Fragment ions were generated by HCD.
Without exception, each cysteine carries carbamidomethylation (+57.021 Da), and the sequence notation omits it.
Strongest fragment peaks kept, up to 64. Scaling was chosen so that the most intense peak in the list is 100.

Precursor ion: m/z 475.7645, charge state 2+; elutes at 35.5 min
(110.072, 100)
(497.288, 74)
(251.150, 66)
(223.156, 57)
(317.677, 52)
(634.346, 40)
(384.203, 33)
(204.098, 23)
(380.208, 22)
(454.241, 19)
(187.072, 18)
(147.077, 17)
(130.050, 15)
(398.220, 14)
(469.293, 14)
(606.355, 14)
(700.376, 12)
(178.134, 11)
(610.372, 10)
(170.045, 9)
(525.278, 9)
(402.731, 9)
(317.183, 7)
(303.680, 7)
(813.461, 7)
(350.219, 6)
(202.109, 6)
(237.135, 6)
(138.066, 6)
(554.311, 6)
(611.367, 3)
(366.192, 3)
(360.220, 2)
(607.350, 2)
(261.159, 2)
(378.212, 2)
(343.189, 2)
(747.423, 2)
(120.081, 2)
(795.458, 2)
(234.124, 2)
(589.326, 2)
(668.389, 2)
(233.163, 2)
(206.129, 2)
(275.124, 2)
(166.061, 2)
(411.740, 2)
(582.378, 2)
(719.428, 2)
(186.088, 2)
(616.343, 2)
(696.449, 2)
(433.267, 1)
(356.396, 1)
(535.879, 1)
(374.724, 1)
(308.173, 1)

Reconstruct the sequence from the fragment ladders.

Precursor record: m/z 475.7645 | charge 2+ | neutral mass 949.514 Da.

y ladder (C-terminus first), start = water + proton (19.018):
y1 147.077: +128.059 = Q
y2 204.098: +57.021 = G
y3 317.183: +113.085 = L/I
y4 454.241: +137.058 = H
y6 700.376: +246.135 = perhaps F + V (order unknown)
y7 813.461: +113.085 = L/I
Going from the last y ion to the whole peptide (MH+): 137.06 = H

b series, N-terminal residue first, counted from a proton (1.007):
b2 251.150: +250.143 = perhaps H + L/I (order unknown)
b3 398.220: +147.070 = F
b4 497.288: +99.068 = V
b5 634.346: +137.058 = H
Subtract the last b ion from the whole peptide (MH+, less water): 298.17 = a stretch that the mass alone does not identify

Result: HLFVHIGQ, 949.513 Da (calculated). The ladders do not distinguish L from I.

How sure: 99%
Interpreted peaks: y1 (147.077), y2 (204.098), y3 (317.183), y4 (454.241), y6 (700.376), y7 (813.461), b2 (251.150), b3 (398.220), b4 (497.288), b5 (634.346), b5(2+) (317.677), b7(2+) (402.731), y1-17 (130.050), y2-18 (186.088), y2-17 (187.072), b3-18 (380.208), a2 (223.156), a4 (469.293), a5 (606.355), internal LF-28 (233.163), internal VH (237.135), internal LF (261.159), internal HIG (308.173), internal VHI (350.219), internal FVH (384.203), imm H (110.072), imm F (120.081)